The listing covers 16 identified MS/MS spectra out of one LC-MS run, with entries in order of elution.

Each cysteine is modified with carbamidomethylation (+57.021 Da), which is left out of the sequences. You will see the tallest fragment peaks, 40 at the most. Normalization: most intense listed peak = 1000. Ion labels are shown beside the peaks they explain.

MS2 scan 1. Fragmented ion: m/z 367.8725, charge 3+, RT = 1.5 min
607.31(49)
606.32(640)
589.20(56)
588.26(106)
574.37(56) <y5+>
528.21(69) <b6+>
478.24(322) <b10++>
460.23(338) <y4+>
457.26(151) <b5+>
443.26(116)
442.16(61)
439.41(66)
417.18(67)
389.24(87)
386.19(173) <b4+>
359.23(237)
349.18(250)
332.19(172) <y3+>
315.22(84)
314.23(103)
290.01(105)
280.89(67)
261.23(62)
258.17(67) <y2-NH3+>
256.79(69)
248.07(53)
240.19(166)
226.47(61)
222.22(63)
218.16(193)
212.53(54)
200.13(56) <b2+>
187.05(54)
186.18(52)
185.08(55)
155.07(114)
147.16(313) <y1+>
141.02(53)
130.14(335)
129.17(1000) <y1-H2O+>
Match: KADAAANQGKK
Reliability: 99%

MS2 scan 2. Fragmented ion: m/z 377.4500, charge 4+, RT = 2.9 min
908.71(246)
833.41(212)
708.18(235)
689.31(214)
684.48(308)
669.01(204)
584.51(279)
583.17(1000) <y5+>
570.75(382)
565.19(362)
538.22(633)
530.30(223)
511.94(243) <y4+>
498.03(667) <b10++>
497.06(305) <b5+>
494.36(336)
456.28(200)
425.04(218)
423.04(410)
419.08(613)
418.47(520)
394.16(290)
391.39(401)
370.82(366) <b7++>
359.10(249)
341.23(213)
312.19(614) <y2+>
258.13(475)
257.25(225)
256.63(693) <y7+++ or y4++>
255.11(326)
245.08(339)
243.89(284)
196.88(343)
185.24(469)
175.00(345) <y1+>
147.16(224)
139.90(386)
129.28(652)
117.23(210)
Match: AGRPDDKAIAAEHR
Reliability: 99%

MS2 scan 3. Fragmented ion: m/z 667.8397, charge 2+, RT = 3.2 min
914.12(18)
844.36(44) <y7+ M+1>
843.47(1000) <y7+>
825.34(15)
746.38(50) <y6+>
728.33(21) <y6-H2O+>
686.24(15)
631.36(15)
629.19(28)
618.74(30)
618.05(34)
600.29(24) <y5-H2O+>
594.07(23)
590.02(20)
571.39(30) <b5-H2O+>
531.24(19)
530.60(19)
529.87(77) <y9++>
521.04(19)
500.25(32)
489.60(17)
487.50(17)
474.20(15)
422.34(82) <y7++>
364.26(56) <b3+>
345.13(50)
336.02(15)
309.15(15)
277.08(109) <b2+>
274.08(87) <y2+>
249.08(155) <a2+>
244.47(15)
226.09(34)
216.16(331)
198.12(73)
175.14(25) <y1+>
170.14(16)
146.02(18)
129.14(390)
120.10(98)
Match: FESKPQSQEVR
Reliability: 99%

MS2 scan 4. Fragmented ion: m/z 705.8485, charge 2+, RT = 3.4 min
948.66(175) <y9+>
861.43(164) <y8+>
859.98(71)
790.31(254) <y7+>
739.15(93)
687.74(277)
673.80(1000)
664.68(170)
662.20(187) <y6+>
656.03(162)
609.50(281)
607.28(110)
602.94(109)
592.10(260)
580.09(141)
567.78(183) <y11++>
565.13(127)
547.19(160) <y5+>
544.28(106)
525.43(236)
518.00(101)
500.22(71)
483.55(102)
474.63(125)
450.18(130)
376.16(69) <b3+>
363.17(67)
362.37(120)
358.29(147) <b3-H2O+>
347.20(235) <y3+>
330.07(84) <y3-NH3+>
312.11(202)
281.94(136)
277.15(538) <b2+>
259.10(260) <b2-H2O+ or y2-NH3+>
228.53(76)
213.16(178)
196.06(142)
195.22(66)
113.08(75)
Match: EM[Oxidation]VSSAKDTVATR
Reliability: 99%

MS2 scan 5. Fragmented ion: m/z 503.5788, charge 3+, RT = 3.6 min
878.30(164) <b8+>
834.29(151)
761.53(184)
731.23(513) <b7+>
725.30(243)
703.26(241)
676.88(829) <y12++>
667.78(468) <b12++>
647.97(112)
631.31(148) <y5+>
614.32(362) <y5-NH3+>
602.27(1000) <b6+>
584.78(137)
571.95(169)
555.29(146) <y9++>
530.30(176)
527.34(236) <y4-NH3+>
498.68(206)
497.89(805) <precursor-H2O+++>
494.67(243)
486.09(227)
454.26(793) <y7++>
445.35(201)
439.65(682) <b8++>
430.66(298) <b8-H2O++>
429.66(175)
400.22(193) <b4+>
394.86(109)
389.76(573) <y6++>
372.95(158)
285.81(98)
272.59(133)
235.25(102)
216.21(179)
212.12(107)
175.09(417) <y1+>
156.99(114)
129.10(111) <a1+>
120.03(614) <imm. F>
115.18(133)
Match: RGGESDEFSNVRR
Reliability: 99%

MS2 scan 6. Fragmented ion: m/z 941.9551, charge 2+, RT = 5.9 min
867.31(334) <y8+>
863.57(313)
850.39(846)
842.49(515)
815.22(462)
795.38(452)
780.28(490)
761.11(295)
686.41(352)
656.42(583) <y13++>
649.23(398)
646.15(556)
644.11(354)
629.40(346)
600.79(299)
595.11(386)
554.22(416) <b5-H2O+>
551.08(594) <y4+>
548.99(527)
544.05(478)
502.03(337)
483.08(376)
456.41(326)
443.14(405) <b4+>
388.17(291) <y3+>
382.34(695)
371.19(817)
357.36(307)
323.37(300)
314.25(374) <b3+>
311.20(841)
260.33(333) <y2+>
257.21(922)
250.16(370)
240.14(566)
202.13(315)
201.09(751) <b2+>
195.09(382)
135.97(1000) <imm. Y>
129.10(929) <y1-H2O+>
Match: AEIEEKGSDGAASSYQLK
Reliability: 99%

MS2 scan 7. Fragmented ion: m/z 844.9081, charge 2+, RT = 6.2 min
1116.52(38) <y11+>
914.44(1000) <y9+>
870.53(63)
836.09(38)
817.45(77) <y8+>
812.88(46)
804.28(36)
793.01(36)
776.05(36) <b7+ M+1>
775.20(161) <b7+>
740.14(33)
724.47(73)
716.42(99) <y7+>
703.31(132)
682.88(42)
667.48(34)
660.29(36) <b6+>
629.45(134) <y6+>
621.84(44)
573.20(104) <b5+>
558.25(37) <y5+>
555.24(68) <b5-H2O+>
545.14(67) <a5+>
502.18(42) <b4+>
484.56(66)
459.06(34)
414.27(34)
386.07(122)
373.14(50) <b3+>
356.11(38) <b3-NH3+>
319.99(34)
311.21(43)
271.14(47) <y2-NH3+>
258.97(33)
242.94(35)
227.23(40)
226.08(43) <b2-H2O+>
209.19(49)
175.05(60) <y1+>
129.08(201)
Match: KDEEASDPTSAAAQLR
Reliability: 99%

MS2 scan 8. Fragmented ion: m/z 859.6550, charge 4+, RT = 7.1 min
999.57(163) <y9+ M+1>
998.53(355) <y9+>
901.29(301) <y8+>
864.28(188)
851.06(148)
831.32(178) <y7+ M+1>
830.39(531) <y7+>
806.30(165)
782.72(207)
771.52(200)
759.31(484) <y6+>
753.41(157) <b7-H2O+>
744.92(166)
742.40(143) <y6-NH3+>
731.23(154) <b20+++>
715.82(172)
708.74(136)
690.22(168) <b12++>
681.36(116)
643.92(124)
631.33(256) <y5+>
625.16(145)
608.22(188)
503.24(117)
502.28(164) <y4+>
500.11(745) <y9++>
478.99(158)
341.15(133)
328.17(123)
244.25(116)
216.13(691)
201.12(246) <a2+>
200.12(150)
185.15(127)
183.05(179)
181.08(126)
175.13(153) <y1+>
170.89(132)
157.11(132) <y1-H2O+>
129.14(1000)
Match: EVSKPTEPDEHEAKADNEPSCSPAAQELLTR
Reliability: 90%

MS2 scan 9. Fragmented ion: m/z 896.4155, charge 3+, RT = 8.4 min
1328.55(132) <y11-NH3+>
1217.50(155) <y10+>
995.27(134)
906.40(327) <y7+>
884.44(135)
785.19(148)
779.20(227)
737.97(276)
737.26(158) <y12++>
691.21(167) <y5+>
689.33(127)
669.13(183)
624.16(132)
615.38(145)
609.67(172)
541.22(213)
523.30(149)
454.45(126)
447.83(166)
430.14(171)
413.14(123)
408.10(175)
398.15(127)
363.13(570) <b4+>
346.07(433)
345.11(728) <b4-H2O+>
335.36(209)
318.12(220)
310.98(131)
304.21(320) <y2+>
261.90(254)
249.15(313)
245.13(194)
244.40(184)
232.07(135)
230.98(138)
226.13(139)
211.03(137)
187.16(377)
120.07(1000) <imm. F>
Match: GGFTITDEYDDKQPLTSKEEEER
Reliability: 90%

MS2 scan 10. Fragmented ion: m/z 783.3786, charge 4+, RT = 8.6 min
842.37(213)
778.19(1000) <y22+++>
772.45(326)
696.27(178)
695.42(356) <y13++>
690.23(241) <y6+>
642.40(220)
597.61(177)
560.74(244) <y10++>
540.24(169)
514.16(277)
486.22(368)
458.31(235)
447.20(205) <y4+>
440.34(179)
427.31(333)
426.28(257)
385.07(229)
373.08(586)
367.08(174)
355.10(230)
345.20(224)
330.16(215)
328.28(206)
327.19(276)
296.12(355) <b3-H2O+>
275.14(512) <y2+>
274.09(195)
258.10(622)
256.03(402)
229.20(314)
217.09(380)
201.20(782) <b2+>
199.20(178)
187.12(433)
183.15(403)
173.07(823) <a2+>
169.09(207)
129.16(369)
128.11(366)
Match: VTLDTGVIPASEEKAETPTAAEDDNEGDKK
Reliability: 90%

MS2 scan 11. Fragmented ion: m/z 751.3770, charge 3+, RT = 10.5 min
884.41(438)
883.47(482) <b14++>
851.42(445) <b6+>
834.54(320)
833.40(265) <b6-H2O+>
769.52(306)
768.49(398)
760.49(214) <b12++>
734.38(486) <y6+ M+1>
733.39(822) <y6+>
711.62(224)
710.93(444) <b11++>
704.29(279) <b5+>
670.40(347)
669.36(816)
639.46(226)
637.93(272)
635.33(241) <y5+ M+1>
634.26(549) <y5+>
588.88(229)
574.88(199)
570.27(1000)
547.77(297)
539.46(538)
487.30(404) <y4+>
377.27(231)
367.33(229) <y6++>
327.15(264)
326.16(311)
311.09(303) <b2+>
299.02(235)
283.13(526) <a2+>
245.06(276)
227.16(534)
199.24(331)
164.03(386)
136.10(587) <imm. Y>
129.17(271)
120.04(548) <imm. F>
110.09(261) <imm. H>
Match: FYQHKFPEVEDVVM[Oxidation]VNVR
Reliability: 99%

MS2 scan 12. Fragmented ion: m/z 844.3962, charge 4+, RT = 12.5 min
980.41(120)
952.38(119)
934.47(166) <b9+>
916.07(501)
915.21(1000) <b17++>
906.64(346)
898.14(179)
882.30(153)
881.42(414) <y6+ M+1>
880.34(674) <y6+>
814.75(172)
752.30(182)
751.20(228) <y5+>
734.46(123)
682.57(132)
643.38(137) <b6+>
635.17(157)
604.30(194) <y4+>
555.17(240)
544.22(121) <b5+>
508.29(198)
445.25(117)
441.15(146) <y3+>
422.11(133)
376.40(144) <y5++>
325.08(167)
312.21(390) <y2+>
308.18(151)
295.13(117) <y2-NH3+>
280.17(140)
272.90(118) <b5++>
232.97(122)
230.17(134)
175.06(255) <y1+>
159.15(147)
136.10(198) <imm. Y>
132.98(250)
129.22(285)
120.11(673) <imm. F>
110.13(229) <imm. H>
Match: RVNSSVGFSVLQHTSNDPYCFVEFYEHR
Reliability: 90%

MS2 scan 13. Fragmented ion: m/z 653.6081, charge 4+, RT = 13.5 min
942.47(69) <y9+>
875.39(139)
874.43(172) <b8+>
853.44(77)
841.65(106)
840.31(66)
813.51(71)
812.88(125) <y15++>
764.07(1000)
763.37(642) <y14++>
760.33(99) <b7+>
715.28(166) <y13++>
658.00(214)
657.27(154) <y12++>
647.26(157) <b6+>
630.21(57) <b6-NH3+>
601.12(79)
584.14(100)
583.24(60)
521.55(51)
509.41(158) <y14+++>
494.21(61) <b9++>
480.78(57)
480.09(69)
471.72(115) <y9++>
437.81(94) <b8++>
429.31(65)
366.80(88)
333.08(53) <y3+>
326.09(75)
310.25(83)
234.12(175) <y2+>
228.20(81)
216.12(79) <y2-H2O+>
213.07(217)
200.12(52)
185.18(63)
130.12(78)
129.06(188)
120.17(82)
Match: AGKNEFLNLVPDIEEIRPGSVVSK
Reliability: 99%

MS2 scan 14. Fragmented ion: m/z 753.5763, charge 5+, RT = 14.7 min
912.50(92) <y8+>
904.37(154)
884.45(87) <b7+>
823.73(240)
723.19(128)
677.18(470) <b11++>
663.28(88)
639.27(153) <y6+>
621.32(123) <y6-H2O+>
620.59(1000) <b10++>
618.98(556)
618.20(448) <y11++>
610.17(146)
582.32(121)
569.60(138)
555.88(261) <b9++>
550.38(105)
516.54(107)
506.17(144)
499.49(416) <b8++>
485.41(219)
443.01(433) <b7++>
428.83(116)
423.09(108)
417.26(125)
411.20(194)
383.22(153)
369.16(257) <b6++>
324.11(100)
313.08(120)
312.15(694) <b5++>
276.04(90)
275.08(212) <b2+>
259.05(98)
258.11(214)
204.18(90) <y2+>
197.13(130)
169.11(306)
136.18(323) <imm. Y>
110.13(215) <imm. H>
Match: HHPLHDFILELYQTGSTEPVDVPPELCHGIQGK
Reliability: 99%

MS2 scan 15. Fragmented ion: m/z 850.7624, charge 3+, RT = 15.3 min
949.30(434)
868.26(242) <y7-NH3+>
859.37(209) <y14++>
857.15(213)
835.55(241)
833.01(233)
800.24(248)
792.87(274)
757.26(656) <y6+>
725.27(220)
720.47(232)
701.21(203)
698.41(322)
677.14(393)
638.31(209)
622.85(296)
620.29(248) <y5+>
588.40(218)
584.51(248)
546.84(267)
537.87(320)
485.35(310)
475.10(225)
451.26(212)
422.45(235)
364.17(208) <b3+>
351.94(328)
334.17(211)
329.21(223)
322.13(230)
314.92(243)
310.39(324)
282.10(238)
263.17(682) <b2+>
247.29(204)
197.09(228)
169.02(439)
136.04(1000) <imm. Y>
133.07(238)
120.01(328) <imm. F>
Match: VYTCPVITNLEFEVQHSIICK
Reliability: 90%

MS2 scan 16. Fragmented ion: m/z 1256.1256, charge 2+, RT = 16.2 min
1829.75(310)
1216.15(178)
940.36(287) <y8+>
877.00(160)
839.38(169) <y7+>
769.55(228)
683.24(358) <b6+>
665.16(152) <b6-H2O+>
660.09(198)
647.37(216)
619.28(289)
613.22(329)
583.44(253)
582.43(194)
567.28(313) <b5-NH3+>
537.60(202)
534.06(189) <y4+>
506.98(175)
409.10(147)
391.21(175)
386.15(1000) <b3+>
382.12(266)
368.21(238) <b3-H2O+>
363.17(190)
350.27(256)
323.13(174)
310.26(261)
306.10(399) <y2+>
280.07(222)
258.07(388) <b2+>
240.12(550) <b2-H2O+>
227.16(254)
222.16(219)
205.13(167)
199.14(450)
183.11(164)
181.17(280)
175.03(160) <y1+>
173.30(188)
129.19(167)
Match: EKQPTVPESLADYITAAYVEMR
Reliability: 90%

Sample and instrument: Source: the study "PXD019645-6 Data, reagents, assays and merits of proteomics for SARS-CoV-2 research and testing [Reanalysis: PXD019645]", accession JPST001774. The data also support Vero E6 genome annotation and spectral libraries for DIA and PRM assays of viral proteins. Cell line lysates digested to peptides, analysed on an Orbitrap Fusion Lumos; includes stable isotope labelled and PRM assays; these runs are reprocessed search results. The digest was prepared with trypsin. Acquisition instrument: Orbitrap Fusion Lumos. Low-resolution MS/MS; allow 0.5 m/z on fragment masses.